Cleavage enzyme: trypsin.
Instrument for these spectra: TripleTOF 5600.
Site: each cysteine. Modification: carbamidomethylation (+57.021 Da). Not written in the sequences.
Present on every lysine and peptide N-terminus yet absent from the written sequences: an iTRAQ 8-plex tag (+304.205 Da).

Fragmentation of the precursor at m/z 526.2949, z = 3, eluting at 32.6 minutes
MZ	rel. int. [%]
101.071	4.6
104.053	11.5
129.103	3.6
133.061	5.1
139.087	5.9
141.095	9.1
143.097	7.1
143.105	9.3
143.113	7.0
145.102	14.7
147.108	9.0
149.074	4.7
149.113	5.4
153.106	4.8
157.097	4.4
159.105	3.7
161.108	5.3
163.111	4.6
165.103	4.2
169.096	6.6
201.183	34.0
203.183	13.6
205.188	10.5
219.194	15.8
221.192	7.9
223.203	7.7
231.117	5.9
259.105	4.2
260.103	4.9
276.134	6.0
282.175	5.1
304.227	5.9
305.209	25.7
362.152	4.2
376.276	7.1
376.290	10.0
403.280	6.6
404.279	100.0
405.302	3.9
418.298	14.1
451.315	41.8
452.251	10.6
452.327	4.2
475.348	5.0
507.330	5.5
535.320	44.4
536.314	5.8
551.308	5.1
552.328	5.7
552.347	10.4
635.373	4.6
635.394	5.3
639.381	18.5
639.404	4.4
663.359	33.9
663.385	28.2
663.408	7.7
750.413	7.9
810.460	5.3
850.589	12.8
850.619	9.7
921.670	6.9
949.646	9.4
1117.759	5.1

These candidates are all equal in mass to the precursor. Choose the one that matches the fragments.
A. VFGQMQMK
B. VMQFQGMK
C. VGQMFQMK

B, sequence VMQFQGMK.

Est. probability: 99%
Marked peaks: 101.071 is Imm-Q, 104.053 is Imm-M, 376.290 is a1, 404.279 is b1, 451.315 is y1, 507.330 is a2, 535.320 is b2, 635.394 is a3, 639.381 is y3, 663.385 is b3, 750.413 is y4-17, 810.460 is b4